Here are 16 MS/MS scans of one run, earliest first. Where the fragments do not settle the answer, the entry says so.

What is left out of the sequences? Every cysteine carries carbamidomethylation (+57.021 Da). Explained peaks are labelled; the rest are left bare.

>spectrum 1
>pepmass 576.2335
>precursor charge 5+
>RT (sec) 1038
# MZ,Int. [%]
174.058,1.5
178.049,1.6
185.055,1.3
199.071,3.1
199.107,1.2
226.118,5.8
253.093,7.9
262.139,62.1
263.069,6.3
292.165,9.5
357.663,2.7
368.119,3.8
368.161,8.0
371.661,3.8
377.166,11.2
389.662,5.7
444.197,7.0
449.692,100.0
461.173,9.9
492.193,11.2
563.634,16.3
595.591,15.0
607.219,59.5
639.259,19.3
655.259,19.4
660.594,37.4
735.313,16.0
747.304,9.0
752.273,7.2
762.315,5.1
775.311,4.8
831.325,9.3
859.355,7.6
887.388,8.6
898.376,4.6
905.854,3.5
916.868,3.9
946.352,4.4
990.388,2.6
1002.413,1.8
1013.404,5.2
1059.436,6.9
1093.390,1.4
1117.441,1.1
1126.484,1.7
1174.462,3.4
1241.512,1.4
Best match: no reliable match
Observed mass: 2876.131 Da

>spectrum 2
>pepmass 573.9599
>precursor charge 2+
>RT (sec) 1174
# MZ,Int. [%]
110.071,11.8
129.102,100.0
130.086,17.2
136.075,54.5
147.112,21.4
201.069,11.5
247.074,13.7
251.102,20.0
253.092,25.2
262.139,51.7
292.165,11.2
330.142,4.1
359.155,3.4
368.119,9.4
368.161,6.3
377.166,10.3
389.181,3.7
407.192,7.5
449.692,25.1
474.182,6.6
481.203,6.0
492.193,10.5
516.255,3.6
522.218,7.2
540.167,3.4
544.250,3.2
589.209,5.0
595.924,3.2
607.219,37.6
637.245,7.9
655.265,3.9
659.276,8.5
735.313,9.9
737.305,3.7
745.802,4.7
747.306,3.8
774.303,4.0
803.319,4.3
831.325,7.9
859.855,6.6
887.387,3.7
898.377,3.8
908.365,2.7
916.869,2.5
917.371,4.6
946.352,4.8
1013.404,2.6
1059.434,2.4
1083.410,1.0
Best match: unidentified
Observed mass: 1145.905 Da

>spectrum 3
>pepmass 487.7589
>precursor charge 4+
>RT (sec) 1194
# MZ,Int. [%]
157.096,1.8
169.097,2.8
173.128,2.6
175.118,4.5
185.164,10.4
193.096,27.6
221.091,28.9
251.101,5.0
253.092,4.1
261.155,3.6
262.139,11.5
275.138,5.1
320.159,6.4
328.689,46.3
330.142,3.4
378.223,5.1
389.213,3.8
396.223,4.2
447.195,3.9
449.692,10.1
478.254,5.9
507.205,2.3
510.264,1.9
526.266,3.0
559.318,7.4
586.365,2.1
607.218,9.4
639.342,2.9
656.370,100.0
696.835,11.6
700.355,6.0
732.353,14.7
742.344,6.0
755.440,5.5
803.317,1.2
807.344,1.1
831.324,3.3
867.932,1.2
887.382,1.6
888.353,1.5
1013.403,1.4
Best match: no peptide assigned
Observed mass: 1947.006 Da
Several fragments fit a peptide of similar m/z: GYVPAVQNK, 2+, precursor 488.27. Ions: b2 221.091, y2 261.155, b3 320.159, y3 389.213, y5 559.318, y6 656.370, y7 755.440

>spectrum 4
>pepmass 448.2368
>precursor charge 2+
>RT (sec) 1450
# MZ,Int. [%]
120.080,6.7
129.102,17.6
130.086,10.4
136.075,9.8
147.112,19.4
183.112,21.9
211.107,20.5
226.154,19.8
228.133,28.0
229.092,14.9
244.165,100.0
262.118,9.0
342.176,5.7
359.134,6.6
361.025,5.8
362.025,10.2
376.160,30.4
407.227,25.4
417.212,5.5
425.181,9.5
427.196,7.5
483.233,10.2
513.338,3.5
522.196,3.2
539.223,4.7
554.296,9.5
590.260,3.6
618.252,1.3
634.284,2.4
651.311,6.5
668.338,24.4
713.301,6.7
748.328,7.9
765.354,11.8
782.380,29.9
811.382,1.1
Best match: unidentified
Observed mass: 894.459 Da

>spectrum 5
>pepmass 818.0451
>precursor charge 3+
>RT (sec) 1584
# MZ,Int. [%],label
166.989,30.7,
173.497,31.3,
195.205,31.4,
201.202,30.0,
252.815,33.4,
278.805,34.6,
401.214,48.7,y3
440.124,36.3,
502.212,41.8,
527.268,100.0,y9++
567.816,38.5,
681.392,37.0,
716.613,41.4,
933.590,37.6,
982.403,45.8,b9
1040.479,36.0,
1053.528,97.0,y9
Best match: AEDAHTEDLSTQTPQQEGLPER
Certainty: 0.60
Observed mass: 2451.113 Da

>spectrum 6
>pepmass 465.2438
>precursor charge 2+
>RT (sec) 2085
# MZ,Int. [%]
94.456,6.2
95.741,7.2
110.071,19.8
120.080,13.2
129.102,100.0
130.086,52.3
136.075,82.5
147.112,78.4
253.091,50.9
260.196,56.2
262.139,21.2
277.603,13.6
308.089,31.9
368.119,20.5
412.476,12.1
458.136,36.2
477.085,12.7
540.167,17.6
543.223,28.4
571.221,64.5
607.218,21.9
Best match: unidentified
Observed mass: 928.473 Da

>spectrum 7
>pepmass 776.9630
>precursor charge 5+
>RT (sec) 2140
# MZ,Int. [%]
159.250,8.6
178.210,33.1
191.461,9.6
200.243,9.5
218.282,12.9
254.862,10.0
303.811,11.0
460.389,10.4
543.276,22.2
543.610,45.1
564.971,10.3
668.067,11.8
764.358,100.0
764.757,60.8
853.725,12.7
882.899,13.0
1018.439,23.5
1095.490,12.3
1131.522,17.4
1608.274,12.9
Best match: none found
Observed mass: 3879.779 Da

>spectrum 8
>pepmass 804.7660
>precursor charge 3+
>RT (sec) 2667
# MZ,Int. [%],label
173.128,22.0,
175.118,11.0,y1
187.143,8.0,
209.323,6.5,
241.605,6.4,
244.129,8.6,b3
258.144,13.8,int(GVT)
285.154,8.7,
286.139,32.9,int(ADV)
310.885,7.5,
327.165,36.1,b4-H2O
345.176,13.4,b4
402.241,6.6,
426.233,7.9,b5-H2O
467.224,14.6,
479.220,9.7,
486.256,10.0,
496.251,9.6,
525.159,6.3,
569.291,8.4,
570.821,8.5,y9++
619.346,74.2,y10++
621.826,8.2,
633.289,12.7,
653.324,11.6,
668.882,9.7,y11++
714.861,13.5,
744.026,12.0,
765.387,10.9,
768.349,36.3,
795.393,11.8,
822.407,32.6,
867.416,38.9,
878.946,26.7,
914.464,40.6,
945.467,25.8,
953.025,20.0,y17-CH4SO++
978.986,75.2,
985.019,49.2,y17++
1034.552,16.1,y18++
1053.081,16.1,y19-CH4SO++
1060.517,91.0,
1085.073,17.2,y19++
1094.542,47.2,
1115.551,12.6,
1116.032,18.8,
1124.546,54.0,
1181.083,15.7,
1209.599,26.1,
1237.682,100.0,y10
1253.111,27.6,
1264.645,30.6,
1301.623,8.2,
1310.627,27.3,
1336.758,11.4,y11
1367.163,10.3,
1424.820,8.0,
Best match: SGVTVSM(ox)ADVLVPPQKQEILER
Certainty: 0.90
Intensity explained: 34%
Cleavages seen: 7 of 21
Observed mass: 2411.276 Da
Order not fixed by the main ion series: S1-V3, S6-L11, P14-E21

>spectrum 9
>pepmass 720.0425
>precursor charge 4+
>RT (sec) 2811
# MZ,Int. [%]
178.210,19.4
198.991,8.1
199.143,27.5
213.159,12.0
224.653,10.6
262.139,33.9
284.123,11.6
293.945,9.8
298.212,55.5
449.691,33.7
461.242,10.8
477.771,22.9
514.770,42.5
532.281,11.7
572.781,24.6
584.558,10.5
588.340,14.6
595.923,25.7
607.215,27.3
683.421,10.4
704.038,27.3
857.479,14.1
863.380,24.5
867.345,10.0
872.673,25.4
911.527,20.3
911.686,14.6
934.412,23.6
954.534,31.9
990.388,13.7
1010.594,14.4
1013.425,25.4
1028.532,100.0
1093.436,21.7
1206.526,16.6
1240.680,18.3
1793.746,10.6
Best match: unknown
Observed mass: 2876.141 Da

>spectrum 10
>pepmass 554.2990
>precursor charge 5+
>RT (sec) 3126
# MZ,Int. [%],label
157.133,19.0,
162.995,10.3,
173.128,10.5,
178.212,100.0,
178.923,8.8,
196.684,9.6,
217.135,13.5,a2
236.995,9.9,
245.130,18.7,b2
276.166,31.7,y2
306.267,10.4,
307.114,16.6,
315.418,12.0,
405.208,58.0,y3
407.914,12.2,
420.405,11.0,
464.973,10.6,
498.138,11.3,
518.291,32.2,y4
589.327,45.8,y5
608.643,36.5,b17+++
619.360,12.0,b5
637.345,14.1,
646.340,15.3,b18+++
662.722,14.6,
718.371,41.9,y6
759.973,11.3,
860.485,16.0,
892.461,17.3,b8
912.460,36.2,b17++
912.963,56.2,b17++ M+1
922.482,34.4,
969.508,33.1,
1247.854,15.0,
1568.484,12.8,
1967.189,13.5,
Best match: MIFKVGDTVVYPHHGAALIEAIETR
Certainty: 0.90
Intensity explained: 50%
Cleavages seen: 10 of 24
Observed mass: 2766.459 Da
Order not fixed by the main ion series: M1-I2, F3-V5, G6-T8, V9-A17, T24-R25

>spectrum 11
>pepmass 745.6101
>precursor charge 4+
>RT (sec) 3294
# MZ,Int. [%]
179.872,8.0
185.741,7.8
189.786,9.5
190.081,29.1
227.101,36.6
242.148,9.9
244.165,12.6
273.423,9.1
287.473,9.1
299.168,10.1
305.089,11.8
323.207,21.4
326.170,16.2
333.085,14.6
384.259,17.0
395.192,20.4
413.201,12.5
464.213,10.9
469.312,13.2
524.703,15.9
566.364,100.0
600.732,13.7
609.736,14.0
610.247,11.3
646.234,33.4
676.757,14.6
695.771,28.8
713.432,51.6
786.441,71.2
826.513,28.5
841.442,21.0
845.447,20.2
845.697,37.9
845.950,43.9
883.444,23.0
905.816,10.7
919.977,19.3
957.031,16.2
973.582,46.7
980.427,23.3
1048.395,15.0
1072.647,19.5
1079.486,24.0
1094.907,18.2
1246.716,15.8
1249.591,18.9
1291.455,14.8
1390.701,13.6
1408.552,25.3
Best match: not identified
Observed mass: 2978.411 Da

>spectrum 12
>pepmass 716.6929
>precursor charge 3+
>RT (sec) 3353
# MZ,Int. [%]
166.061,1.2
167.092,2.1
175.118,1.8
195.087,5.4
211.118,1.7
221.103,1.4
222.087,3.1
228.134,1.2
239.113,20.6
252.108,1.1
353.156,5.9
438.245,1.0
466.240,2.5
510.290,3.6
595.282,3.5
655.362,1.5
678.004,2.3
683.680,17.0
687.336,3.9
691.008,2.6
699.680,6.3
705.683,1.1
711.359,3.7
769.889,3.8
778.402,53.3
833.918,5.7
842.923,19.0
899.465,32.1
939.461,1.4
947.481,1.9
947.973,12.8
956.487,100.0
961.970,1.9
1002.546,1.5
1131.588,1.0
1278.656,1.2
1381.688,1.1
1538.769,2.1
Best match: unknown
Observed mass: 2147.057 Da

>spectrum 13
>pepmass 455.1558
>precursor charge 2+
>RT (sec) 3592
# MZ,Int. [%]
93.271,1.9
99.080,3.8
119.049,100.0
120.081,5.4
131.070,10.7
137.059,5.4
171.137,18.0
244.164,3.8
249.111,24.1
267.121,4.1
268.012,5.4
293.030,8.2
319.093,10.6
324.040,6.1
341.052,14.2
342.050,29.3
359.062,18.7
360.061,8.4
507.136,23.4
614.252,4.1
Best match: unidentified
Observed mass: 908.297 Da

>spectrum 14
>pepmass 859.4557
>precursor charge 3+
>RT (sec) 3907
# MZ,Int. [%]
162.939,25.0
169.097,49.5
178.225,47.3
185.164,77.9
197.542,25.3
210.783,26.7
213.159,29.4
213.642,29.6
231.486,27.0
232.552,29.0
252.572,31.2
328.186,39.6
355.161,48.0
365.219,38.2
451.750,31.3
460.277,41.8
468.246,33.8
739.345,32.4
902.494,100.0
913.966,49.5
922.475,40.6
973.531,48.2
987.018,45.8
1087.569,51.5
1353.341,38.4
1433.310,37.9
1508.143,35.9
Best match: no peptide assigned
Observed mass: 2575.345 Da

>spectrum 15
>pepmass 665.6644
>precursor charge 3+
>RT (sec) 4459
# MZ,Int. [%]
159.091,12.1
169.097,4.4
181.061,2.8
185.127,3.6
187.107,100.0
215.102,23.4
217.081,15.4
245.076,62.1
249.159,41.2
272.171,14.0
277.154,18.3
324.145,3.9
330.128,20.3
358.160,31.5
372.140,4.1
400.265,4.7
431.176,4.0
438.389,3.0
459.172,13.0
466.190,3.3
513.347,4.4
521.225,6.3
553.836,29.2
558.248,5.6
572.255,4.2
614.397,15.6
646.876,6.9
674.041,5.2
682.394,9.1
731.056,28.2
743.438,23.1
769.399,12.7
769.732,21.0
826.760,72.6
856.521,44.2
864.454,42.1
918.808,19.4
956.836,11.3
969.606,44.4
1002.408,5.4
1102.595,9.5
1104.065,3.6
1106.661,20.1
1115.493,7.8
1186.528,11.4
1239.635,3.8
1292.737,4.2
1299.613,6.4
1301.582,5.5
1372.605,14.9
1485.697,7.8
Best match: not identified
Observed mass: 1993.971 Da

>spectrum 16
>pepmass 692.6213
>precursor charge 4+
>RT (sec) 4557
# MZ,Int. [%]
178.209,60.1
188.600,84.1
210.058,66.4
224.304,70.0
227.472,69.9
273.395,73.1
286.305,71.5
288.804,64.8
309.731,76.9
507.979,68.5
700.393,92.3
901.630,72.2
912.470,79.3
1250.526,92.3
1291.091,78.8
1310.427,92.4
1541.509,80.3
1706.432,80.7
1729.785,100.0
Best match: none found
Observed mass: 2766.456 Da

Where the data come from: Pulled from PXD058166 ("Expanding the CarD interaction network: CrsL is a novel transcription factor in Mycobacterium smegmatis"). Species of origin: Mycolicibacterium smegmatis. Protein cleavage by trypsin. The measurements used Orbitrap Fusion Lumos as the mass spectrometer and HCD for fragmentation.